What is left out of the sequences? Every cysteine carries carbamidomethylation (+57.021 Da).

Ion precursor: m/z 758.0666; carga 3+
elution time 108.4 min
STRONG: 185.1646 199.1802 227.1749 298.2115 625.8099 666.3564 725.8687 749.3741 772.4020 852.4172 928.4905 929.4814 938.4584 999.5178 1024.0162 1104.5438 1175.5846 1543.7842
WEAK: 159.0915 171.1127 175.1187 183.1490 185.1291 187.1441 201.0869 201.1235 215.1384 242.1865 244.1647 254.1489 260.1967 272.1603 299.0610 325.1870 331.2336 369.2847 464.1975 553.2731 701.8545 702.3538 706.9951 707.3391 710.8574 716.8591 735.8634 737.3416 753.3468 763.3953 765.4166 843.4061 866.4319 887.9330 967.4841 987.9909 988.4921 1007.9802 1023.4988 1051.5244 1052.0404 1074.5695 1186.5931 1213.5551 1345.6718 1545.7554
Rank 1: ILAVTACPTGIAHTFMAADALK, probability 0.99
Modifications: only the fixed ones
Intensity explained: 55%
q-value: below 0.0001
From protein: PTS fructose transporter subunit IIA (BATR1942_04965, A0ABM5LVH5)
Location: 171-192
Species: Bacillus atrophaeus
Fragment annotation: [(260.20, "y2"), (331.23, "y3"), (866.43, "y8"), (967.48, "y9"), (1104.54, "y10"), (1175.58, "y11"), (1345.67, "y13"), (1543.78, "y15"), (772.40, "y15^2"), (852.42, "y16^2"), (887.93, "y17^2"), (938.46, "y18^2"), (987.99, "y19^2"), (1023.50, "y20^2"), (227.17, "b2"), (298.21, "b3"), (242.19, "y2-H2O"), (702.35, "y7-NH3"), (763.40, "y15-H2O^2"), (843.41, "y16-H2O^2"), (199.18, "a2"), (171.11, "AV internal"), (185.13, "LA internal"), (201.12, "VT internal"), (254.15, "AVT-H2O internal"), (272.16, "AVT internal"), (988.49, "y19^2 M+1")]

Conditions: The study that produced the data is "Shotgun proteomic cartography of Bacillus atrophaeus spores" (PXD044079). Source species: Bacillus atrophaeus ATCC 9372. Sample details: strain: ATCC 9372; material: spores; extract: SDS-PAGE single band, trypsin digest. Digestion enzyme: trypsin. Instrument of acquisition: Q Exactive HF.